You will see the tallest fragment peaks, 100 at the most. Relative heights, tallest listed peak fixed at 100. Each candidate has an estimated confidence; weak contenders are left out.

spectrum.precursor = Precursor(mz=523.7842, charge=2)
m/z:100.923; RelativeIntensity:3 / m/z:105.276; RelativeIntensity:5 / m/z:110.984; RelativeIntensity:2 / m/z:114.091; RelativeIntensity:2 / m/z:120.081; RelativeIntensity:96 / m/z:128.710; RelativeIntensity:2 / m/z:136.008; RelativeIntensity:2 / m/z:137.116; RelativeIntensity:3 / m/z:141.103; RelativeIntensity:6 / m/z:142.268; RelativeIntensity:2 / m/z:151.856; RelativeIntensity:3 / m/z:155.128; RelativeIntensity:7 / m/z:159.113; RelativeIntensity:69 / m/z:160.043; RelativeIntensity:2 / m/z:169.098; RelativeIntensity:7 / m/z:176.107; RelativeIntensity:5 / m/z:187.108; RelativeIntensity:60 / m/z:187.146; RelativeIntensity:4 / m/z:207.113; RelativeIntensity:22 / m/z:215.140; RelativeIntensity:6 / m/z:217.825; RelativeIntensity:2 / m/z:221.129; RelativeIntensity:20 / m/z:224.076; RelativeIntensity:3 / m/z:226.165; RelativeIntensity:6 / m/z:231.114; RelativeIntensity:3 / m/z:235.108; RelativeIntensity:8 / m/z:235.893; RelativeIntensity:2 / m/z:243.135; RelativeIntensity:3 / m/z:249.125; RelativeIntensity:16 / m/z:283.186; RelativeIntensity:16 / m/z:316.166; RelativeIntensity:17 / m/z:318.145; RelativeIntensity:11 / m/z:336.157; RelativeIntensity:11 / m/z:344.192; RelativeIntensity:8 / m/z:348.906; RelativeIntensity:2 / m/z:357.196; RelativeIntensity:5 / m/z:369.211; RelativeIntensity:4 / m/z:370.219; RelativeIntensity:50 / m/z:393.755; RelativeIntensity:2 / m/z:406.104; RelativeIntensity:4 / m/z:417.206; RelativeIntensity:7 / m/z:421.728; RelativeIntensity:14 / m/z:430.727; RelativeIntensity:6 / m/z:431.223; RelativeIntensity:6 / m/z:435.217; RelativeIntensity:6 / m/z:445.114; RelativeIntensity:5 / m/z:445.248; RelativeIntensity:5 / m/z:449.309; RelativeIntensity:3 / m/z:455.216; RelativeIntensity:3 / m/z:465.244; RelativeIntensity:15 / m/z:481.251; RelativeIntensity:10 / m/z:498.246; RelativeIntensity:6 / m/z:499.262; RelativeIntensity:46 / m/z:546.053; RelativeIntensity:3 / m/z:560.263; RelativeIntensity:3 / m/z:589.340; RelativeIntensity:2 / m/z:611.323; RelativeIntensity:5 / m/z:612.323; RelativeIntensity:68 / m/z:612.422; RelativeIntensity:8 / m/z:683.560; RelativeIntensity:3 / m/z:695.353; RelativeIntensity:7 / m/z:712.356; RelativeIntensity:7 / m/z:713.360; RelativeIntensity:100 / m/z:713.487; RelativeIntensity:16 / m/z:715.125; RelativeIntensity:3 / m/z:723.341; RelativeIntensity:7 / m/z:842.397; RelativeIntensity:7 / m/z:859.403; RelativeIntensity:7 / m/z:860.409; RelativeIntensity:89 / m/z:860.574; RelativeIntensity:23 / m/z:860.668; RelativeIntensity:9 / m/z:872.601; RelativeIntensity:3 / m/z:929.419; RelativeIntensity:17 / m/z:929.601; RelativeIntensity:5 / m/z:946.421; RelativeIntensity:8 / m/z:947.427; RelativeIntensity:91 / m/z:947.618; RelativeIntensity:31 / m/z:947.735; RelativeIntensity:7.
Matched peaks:
155.13	y1
226.17	y2
283.19	y3
370.22	y4
499.26	y5
357.20	y7^2
430.73	y8^2
187.11	b2
435.22	b4
137.12	y1-H2O
481.25	y5-H2O
421.73	y8-H2O^2
465.24	y9-H2O^2
169.10	b2-H2O
316.17	b3-H2O
417.21	b4-H2O
159.11	a2
187.15	internal TI-CO
207.11	internal SF-CO
215.14	internal TI
221.13	internal FT-CO
231.11	internal FT-H2O
235.11	internal SF
243.14	internal IE
249.13	internal FT
318.15	internal SFT-H2O
336.16	internal SFT
120.08	immonium F
431.22	y8^2+i
Leading candidate: VSFTIESGAK[Label:13C(6)15N(2)] [99%]
Elemental formula: C40[13C]6H75N9[15N]2O16
Theoretical neutral mass: 1045.5535 Da
Matched intensity: 47%
Backbone bonds with an ion: 8 of 9
Protein match: Cold shock protein CspA (cspA, P0A9Y1)
Species: Escherichia coli
Residues whose order the peaks leave open: V1-S2

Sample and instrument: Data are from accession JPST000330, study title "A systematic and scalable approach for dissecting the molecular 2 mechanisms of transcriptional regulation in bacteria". Biological source: Escherichia coli. Proteolysis was carried out with trypsin. Note that the data were acquired on LTQ Orbitrap Elite with HCD fragmentation.